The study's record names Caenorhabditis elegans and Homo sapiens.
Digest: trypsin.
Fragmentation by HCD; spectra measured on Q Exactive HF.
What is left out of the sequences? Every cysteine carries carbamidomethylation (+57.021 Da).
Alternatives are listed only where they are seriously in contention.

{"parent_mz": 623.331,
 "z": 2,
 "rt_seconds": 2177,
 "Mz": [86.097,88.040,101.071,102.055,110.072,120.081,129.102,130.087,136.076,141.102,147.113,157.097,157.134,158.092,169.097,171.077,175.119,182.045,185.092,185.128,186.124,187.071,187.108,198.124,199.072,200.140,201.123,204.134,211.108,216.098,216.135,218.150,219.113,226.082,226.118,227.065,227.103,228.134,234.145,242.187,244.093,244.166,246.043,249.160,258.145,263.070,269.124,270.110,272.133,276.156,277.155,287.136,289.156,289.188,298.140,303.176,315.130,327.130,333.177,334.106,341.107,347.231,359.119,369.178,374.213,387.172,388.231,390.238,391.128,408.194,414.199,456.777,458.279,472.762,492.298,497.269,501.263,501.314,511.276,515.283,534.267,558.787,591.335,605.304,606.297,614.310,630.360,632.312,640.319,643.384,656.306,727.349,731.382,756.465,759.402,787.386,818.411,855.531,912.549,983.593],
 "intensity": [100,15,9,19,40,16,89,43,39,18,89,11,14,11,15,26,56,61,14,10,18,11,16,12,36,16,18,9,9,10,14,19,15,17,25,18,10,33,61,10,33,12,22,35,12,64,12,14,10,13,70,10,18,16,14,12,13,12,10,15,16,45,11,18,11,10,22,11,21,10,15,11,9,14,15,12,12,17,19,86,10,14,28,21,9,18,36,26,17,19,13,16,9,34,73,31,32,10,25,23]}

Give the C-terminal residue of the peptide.
Lysine, written K.

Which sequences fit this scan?
DM[Oxidation]AGVLKPEAAK (very high)

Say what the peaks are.
m/z 147.11: y_1
m/z 218.15: y_2
m/z 289.19: y_3
m/z 515.28: y_5
m/z 643.38: y_6
m/z 756.47: y_7
m/z 855.53: y_8
m/z 912.55: y_9
m/z 456.78: y_9++
m/z 983.59: y_10
m/z 492.30: y_10++
m/z 263.07: b_2
m/z 334.11: b_3
m/z 391.13: b_4
m/z 731.38: b_7
m/z 129.10: y_1-H2O
m/z 130.09: y_1-NH3
m/z 200.14: y_2-H2O
m/z 201.12: y_2-NH3
m/z 497.27: y_5-H2O
m/z 199.07: b_2-CH4SO
m/z 270.11: b_3-CH4SO
m/z 327.13: b_4-CH4SO
m/z 88.04: a_1
m/z 228.13: internal-AGV
m/z 298.14: internal-PEA
m/z 369.18: internal-PEAA
m/z 86.10: L/I immonium
m/z 102.06: E immonium

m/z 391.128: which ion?
The ion at m/z 391.128 is b_4, corresponding to the first 4 residues (DMAG), charge 1+.

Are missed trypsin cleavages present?
Missed cleavages: none.

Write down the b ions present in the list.
b2, b3, b4 and b7.